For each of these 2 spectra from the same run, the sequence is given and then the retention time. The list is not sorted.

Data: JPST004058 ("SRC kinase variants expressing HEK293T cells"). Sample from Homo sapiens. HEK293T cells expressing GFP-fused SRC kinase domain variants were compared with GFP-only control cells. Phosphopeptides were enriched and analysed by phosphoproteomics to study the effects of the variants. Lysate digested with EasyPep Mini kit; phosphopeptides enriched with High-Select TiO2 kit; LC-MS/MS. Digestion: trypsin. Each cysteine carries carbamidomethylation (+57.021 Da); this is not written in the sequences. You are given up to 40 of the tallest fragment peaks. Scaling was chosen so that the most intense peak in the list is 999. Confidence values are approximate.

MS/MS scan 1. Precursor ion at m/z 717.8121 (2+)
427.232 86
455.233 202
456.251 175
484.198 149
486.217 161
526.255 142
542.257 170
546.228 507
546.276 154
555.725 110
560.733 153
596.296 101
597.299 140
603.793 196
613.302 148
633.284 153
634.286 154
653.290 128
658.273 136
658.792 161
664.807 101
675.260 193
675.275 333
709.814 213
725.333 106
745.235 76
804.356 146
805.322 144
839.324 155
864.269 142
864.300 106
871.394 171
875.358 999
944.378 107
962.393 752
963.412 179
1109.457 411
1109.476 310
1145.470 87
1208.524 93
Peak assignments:
| m/z | ion |
|---|---|
| 546.228 | y_4 |
| 675.275 | y_5 +E |
| 875.358 | y_7 +AE |
| 962.393 | y_8 +S |
| 1109.457 | y_9 +F |
| 1208.524 | y_10 +V |
| 653.290 | y_11(2+) +P |
| 944.378 | y_8-H2O |
| 455.233 | b_4-H2O |
| 542.257 | b_5-H2O |
| 613.302 | b_6-H2O |
| 871.394 | b_8-H2O |
Best match: EPVFSAEEGY(ph)VK (confidence 0.99)
tR = 29.9 min

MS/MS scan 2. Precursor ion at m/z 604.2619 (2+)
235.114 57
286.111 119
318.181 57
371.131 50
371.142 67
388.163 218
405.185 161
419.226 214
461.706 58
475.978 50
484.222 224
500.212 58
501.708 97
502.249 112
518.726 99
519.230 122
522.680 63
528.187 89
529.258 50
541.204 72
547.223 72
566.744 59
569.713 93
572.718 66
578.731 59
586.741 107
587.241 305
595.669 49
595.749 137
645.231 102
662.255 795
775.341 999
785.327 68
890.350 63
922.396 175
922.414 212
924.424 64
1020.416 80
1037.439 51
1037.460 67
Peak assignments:
| m/z | ion |
|---|---|
| 318.181 | y_3 +NGK |
| 419.226 | y_4 +T |
| 662.255 | y_5 +Y(ph) |
| 775.341 | y_6 +L |
| 922.414 | y_7 +F |
| 461.706 | y_7(2+) |
| 518.726 | y_8(2+) +N |
| 286.111 | b_3 +GNN |
| 890.350 | b_7 |
| 645.231 | y_5-NH3 |
| 566.744 | y_9-H2O(2+) |
| 595.749 | prec-NH3(2+) |
| 519.230 | y_8(2+) iso1 |
Best match: GNNFLY(ph)TNGK (confidence 0.99)
tR = 25.2 min